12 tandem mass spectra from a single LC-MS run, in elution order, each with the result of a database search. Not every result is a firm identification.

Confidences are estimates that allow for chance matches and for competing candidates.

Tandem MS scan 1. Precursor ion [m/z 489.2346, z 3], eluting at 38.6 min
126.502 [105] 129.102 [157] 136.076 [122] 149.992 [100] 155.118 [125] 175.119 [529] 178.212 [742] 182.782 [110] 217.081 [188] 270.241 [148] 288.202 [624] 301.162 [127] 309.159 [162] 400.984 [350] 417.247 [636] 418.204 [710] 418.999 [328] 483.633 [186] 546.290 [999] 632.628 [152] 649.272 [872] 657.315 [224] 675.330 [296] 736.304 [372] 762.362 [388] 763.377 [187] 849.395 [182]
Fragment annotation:
- 649.27: y6
- 418.20: y4
- 175.12: y1
- 736.30: y7
- 849.40: y8
- 309.16: b4^2+
Call: INK[+114.0429]M[+15.9949]LSC[+57.0215]AGADR
Confidence: very likely, 90%
Explained intensity: 31%

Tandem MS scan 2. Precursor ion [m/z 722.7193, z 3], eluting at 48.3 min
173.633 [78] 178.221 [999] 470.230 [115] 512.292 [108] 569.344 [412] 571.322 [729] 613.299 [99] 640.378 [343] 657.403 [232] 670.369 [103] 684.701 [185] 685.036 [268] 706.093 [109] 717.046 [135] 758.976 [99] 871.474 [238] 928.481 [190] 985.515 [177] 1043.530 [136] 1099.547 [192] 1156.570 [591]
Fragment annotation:
- 571.32: y5
- 1156.57: y14
- 569.34: b5
- 640.38: b6
- 871.47: y9
- 1099.55: y13
- 928.48: y10
- 985.52: y11
- 717.05: precursor-NH3^3+
Call: RGEIIAK[+114.0429]QGGGGGGGSVPGIER
Confidence: very likely, 90%
Explained intensity: 54%

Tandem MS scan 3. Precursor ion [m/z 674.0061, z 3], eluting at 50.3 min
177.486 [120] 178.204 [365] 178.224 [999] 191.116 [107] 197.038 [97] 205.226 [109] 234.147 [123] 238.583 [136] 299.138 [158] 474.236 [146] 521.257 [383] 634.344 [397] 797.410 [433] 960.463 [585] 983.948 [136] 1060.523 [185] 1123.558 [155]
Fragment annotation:
- 960.46: y8
- 797.41: y7
- 634.34: y6
- 521.26: y5
- 474.24: b7^2+
- 234.15: y2
Call: MKETQK[+114.0429]SIYYITGESK
Confidence: toss-up, 60%
Other contenders: MK[+114.0429]ETQKSIYYITGESK (long shot, 30%)
The doubt is over which residue is modified.

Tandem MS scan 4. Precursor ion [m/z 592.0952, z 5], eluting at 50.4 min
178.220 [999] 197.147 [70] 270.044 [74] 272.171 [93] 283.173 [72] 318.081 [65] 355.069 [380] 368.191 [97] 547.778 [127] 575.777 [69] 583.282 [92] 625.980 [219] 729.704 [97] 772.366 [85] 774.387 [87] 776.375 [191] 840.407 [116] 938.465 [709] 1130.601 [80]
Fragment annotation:
- 938.47: y15^2+
- 625.98: y15^3+
- 776.38: y12^2+
- 840.41: y13^2+
- 583.28: y9^2+
Call: GAEAANVTGPGGVPVQGSK[+114.0429]YAADRNHYR
Confidence: toss-up, 60%
Other contenders: none of these (toss-up, 40%)

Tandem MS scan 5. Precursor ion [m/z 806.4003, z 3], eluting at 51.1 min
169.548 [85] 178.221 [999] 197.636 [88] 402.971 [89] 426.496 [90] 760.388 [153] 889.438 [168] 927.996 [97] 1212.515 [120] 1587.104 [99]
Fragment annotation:
- 889.44: y6
- 760.39: y5
- 1212.52: y8
Call: LTGIKHELQANC[+57.0215]YEEVK[+114.0429]DR
Confidence: toss-up, 60%
Other contenders: none of these (toss-up, 40%)

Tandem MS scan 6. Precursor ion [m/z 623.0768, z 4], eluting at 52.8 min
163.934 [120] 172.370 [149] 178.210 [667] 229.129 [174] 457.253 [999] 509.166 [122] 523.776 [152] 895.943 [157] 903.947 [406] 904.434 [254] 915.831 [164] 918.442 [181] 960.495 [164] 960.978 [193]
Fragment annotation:
- 457.25: y4
- 903.95: b15^2+
- 229.13: y4^2+
- 960.50: b16^2+
Call: DPTSNK[+114.0429]QQRPVPESQLLPGQR
Confidence: toss-up, 60%
Other contenders: none of these (toss-up, 40%)

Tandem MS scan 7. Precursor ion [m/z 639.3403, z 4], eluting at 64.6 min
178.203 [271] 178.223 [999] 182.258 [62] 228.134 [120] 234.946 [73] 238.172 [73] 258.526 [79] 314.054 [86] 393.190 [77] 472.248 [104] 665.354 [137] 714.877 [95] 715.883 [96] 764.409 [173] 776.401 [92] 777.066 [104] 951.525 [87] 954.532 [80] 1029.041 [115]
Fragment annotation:
- 764.41: y13^2+
- 665.35: y11^2+
- 228.13: b2
- 1029.04: y17^2+
- 714.88: y12^2+
- 776.40: y20^3+
- 951.53: y8
Call: VQAAQSEAK[+114.0429]VVSQYHELVVQAR
Confidence: very likely, 90%
Explained intensity: 28%

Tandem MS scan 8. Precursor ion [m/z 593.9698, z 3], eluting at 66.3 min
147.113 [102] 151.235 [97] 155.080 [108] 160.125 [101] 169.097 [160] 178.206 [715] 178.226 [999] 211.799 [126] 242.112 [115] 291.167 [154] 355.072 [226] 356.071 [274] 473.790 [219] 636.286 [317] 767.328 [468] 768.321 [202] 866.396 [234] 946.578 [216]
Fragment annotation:
- 767.33: y7
- 636.29: y6
- 866.40: y8
- 291.17: y3
- 147.11: y1
Call: FGPALSVK[+114.0429]VMTDESGK
Confidence: very likely, 90%
Explained intensity: 26%

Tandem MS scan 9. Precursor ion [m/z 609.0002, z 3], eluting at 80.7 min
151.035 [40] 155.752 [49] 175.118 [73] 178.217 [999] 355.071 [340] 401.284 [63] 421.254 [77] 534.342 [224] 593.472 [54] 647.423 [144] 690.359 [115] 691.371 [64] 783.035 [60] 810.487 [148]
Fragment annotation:
- 534.34: y4
- 810.49: y6
- 647.42: y5
- 421.25: y3
- 175.12: y1
Call: SK[+114.0429]GIVSEEAYILFVR
Confidence: very likely, 90%
Explained intensity: 27%

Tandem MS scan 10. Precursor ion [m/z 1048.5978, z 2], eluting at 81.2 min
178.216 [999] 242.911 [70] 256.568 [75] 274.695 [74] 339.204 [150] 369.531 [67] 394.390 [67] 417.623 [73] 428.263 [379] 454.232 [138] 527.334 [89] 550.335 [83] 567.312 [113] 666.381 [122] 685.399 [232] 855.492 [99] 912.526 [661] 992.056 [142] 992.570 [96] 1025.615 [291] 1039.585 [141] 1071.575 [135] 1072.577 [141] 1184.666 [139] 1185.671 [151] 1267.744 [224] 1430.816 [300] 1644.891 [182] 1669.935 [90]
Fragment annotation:
- 912.53: y10
- 428.26: y4
- 1430.82: y13
- 1025.62: y11
- 685.40: y7
- 1267.74: y12
- 1644.89: y15
- 1185.67: b9 13C
- 339.20: internal-PLQ
- 992.06: y18^2+
- 1072.58: b8 13C
- 1039.59: precursor-H2O^2+
- 1184.67: b9
- 454.23: internal-PLQD
- 1071.58: b8
- 666.38: b6
- 567.31: b5
- 855.49: y9
- 527.33: y5
Call: LPLQDVYK[+114.0429]IGGIGTVPVGR
Confidence: near certain, 98%
Explained intensity: 69%

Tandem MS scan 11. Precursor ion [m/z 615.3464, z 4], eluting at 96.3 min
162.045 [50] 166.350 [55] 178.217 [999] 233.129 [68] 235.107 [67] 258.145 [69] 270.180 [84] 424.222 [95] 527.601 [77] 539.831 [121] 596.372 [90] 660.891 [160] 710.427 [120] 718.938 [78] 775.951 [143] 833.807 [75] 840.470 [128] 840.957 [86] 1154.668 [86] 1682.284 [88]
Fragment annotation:
- 660.89: y11^2+
- 775.95: y13^2+
- 840.47: y14^2+
- 539.83: y9^2+
- 710.43: y12^2+
- 424.22: b4
- 596.37: y10^2+
Call: [-17.0265]-QLAQIK[+114.0429]EMVELPLRHPALFK
Confidence: very likely, 90%
Explained intensity: 31%

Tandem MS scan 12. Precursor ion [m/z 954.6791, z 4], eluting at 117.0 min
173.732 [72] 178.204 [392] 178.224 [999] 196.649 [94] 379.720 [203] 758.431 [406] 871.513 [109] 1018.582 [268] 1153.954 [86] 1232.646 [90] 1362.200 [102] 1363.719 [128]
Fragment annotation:
- 758.43: y5
- 1018.58: y7
- 379.72: y5^2+
- 1363.72: y10
- 871.51: y6
Call: C[+57.0215]TEDMTEDELREFFSQYGDVMDVFIPK[+114.0429]PFR
Confidence: toss-up, 60%
Other contenders: none of these (toss-up, 40%)

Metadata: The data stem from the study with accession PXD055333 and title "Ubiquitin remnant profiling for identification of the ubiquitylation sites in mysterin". Source organism: Homo sapiens. Conditions of this sample: strain: HEK293T; material: cells; genotype: mysterin RING finger and RZ finger mutant (H4014N/H4509A) overexpression; extract: K-ε-GG ubiquitin remnant peptide enrichment. Proteins were proteolysed with trypsin. Mass spectrometer Orbitrap Fusion Lumos, fragmentation HCD.